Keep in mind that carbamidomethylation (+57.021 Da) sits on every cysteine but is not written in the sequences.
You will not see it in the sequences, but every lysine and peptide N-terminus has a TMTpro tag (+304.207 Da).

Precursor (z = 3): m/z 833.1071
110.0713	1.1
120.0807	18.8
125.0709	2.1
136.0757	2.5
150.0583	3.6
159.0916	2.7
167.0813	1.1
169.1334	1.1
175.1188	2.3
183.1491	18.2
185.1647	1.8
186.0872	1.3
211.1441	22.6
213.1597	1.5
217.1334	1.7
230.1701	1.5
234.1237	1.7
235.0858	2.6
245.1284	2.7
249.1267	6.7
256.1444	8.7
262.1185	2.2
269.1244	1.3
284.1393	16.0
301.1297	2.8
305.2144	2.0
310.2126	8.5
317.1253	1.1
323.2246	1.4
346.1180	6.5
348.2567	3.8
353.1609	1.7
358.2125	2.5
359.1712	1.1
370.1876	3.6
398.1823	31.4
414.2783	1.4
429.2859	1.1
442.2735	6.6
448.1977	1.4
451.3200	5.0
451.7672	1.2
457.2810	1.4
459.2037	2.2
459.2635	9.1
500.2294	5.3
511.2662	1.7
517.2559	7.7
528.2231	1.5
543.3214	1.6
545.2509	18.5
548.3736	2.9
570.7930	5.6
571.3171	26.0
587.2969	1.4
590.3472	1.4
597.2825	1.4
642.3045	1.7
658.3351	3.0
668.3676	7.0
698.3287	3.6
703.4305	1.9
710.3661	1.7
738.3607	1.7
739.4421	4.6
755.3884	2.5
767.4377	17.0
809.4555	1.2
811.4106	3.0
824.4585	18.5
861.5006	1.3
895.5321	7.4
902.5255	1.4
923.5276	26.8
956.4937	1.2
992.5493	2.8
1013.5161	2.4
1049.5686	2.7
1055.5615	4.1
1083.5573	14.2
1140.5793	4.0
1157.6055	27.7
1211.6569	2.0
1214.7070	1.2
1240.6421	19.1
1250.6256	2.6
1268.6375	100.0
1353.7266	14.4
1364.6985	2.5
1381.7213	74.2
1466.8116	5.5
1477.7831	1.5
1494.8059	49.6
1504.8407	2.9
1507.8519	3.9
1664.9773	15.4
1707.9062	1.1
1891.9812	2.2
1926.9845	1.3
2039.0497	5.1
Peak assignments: y1 at 150.0583, y2 at 249.1267, y4 at 459.2635, y17 at 1926.9845, b1 at 442.2735, b2 at 571.3171, b3 at 668.3676, b4 at 767.4377, b5 at 824.4585, b6 at 923.5276, b7 at 1083.5573, b8 at 1140.5793, b8²⁺ at 570.7930, b9 at 1268.6375, b10 at 1381.7213, b11 at 1494.8059, b14 at 1891.9812, b15 at 2039.0497, b9-H2O at 1250.6256, b10-NH3 at 1364.6985, b11-NH3 at 1477.7831, a1 at 414.2783, a2 at 543.3214, a4 at 739.4421, a6 at 895.5321, a7 at 1055.5615, a9 at 1240.6421, a10 at 1353.7266, a11 at 1466.8116, internal IP-CO at 183.1491, internal LV-CO at 185.1647, internal GQ at 186.0872, internal IP at 211.1441, internal LV at 213.1597, internal FP-CO at 217.1334, internal NF-CO at 234.1237, internal FP at 245.1284, internal PW-CO at 256.1444, internal NF at 262.1185, internal PW at 284.1393, internal WN at 301.1297, internal PLV at 310.2126, internal GVC at 317.1253, internal CGQ at 346.1180, internal FPL at 358.2125, internal NFP at 359.1712, internal PWN at 398.1823, internal WNF at 448.1977, internal FPLV at 457.2810, internal CGQI at 459.2037, internal IPWN at 511.2662, internal PWNF at 545.2509, internal PWNFP at 642.3045, internal PWNFPL at 755.3884, imm H at 110.0713, imm F at 120.0807, imm W at 159.0916, whole tag at 305.2144
Proposed peptide: HEPVGVCGQIIPWNFPLVM
P(correct): 99%
Also possible: n/a
Mods: only the fixed ones; Monoisotopic mass: 2496.2982 Da; Mass error: +0.5 ppm; Intensity explained: 82%; Backbone bonds with an ion: 15 of 18; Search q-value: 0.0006; Protein's organism: Rattus norvegicus; Observed mass: 2496.299 Da; Peptide ends: one end was not made by the enzyme; Residues the ladder does not order: P12-N14, P16-L17

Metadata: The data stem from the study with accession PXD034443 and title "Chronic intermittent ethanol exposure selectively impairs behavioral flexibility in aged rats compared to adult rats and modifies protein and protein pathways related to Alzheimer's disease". The sample under study is from Rattus norvegicus. Sample details: material: hippocampus; time: aged (70 weeks old at start); tmt mix: ethanol gavage and water gavage rats; fraction: 13. The protease used was trypsin. MS used: Q Exactive HF.